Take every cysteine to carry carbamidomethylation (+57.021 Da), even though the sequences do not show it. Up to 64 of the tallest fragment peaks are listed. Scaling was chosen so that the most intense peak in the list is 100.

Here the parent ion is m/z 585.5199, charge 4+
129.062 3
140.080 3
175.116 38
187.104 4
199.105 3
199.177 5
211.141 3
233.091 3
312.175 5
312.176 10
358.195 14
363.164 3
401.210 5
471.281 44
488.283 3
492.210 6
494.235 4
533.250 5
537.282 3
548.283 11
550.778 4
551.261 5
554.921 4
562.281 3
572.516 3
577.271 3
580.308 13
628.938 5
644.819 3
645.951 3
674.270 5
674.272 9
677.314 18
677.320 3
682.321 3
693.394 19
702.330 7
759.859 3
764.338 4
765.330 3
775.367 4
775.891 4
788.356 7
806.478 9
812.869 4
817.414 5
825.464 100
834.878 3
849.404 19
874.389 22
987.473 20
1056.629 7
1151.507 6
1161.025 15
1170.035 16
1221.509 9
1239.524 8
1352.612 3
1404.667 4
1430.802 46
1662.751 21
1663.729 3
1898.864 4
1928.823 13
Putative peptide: KGTNFESGDDSTIISLSCDHR
Certainty: 99%
Close rivals: none found
PTMs: only the fixed ones | Precursor mass error: +0.4 ppm | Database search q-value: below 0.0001 | Precursor neutral mass: 2338.050 Da | Order not fixed by the main ion series: K1-N4, S11-T12, S15-L16, S17-D19
Fragment ions: y1 175.116, y7 874.389, y15 1662.751, y8 987.473, precursor 2+ 1170.035, b5 548.283, y2 312.176, b12-H2O 1221.509, b12 1239.524, y14 2+ 788.356, y12 2+ 702.330, TNFE internal 492.210, y5 674.270, b4 401.210, y8 2+ 494.235, y15 3+ 554.921, y9 2+ 550.778, y11 2+ 644.819, b6 677.320, y13 2+ 759.859, TNF internal 363.164, b13 1352.612

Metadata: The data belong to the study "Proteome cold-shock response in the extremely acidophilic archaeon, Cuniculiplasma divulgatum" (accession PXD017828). Species: Cuniculiplasma divulgatum. Sample conditions: strain: S5 (JCM 30642T); material: cells; medium: modified DSMZ medium 88. Protease used: trypsin.